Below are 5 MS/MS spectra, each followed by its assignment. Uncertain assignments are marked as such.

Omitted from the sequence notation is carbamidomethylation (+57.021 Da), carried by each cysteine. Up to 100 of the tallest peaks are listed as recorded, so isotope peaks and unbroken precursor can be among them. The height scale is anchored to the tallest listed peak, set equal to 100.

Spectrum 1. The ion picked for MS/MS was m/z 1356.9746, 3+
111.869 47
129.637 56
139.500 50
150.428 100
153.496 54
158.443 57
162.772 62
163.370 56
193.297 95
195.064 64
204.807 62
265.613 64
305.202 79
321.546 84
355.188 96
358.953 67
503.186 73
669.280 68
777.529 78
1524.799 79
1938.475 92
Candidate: QGEQSLAPSPSASPVCHPPGHGDHLDRAKN(deam)SPPQAPSTR (prob. 0.25) or QGEQSLAPSPSASPVCHPPGHGDHLDRAKNSPPQ(deam)APSTR (prob. 0.05) or QGEQ(deam)SLAPSPSASPVCHPPGHGDHLDRAKNSPPQAPSTR (prob. 0.05) or QGEQSLAPSPSASPVCHPPGHGDHLDRAKNSPPQAPSTR at M+1 (prob. 0.05)
A deamidated peptide is hard to tell from a heavier isotope of the unmodified one.
Marked peaks for the leading candidate: no ion series assigned

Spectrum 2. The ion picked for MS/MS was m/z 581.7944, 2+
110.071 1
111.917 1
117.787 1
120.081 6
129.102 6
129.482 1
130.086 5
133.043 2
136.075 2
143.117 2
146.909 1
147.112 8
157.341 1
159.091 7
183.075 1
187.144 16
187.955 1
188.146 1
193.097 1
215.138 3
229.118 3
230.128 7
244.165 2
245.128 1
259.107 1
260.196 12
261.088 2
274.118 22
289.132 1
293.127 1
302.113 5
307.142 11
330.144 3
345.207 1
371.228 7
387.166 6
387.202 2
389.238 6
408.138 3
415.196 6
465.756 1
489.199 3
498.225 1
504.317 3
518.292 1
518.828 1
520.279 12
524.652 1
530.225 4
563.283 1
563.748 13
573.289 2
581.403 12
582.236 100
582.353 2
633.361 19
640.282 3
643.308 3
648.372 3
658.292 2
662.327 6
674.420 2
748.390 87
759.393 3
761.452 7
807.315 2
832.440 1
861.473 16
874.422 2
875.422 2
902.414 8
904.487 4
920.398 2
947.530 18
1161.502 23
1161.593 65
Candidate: D(-h2o)GFIDLMELK (prob. 0.85)
Modified residues: dehydration on D1; Formula: C53H83N11O16S
Marked peaks: 120.08 immonium F; 129.10 y1-H2O; 130.09 y1-NH3; 147.11 y1; 229.12 int(ID); 260.20 y2; 261.09 int(ME); 274.12 a3; 302.11 b3; 371.23 y3-H2O; 387.20 a4; 389.24 y3; 415.20 b4; 489.20 int(DLME); 520.28 y4; 530.23 b5; 633.36 y5; 643.31 b6; 748.39 y6; 861.47 y7

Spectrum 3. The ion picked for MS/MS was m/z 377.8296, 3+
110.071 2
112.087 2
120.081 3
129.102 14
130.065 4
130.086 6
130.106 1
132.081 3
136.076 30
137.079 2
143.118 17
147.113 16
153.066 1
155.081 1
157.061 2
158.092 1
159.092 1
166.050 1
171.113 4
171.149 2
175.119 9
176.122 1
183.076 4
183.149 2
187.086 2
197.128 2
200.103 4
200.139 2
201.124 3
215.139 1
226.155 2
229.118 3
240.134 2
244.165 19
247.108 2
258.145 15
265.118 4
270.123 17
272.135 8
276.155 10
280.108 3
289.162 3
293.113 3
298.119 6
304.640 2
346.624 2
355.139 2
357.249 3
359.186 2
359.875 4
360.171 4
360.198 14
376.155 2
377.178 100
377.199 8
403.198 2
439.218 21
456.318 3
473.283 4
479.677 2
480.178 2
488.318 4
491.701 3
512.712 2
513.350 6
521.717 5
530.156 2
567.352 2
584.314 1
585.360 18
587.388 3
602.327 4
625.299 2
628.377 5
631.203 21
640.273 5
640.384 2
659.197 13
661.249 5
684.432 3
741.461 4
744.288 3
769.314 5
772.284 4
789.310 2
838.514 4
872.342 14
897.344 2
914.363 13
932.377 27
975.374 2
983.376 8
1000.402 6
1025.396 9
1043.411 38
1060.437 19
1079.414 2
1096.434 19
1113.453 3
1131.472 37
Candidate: AQYEEIANR with a calcium ion in place of two protons (+37.947 Da); the site is not settled (prob. 0.90)
Species: Homo sapiens
Marked peaks: 112.09 immonium R-NH3; 136.08 immonium Y; 137.08 immonium Y 13C; 158.09 y1-NH3; 175.12 y1; 176.12 y1 13C; 183.08 b2-NH3; 200.10 b2; 272.14 y2-NH3; 289.16 y2; 360.20 y3; 376.16 y6-H2O++; 473.28 y4; 521.72 y8-H2O++; 530.16 b4; 584.31 y5-H2O; 602.33 y5; 631.20 a5; 659.20 b5; 744.29 a6; 769.31 y6; 772.28 b6; 914.36 y7-H2O; 932.38 y7; 1043.41 y8-NH3; 1060.44 y8; 1131.47 p

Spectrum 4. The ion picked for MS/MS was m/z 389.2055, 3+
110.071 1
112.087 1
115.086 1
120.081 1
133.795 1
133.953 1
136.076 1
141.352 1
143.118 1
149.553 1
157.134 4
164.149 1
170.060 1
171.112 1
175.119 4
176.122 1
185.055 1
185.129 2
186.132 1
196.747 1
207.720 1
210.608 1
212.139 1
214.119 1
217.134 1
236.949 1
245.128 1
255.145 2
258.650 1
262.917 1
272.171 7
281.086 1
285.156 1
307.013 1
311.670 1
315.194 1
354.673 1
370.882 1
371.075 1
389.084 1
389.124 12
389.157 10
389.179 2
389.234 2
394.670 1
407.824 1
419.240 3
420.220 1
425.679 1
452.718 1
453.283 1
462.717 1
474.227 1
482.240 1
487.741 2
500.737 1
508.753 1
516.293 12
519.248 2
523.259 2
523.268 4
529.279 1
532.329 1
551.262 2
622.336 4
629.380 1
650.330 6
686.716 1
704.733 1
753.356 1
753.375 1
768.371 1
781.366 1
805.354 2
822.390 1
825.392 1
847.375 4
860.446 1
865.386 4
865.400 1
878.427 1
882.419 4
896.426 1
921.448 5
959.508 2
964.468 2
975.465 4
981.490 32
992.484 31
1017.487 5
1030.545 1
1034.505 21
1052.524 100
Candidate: no peptide assigned

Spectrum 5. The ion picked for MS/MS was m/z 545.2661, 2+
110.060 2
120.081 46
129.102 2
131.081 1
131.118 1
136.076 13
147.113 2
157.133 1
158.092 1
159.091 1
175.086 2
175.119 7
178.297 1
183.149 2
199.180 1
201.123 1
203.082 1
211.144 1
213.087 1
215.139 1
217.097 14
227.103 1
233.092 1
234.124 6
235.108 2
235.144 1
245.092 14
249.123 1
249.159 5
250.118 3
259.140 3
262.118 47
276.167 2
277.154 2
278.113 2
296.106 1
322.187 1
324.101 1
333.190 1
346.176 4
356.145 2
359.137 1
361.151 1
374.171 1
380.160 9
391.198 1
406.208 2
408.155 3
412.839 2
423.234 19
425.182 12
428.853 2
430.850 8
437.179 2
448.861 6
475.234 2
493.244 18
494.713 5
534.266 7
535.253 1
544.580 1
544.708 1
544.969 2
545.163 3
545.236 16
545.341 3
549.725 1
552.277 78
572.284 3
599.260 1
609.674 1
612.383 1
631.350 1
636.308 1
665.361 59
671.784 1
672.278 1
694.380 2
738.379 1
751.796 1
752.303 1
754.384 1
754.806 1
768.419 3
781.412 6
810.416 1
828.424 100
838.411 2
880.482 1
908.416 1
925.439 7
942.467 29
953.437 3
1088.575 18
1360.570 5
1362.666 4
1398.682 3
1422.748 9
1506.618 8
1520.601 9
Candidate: FNYLEEFK (prob. 0.99)
Modified residues: none; Formula: C53H72N10O15; Species: Homo sapiens; Termini: one end was not made by the enzyme
Marked peaks: 120.08 immonium F; 136.08 immonium Y; 147.11 y1; 234.12 a2; 245.09 b2-NH3; 262.12 b2; 277.15 y2-NH3; 406.21 y3-NH3; 408.16 b3-NH3; 423.23 y3; 425.18 b3; 534.27 y4-H2O; 535.25 y4-NH3; 552.28 y4; 665.36 y5; 810.42 y6-H2O; 828.42 y6; 925.44 y7-NH3; 942.47 y7

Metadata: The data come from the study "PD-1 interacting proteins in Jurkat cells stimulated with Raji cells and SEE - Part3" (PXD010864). Species: Homo sapiens. Proteolysis: trypsin. The instrument in this experiment was Orbitrap Fusion Lumos. Note that fragments of known charge are reported as if singly charged.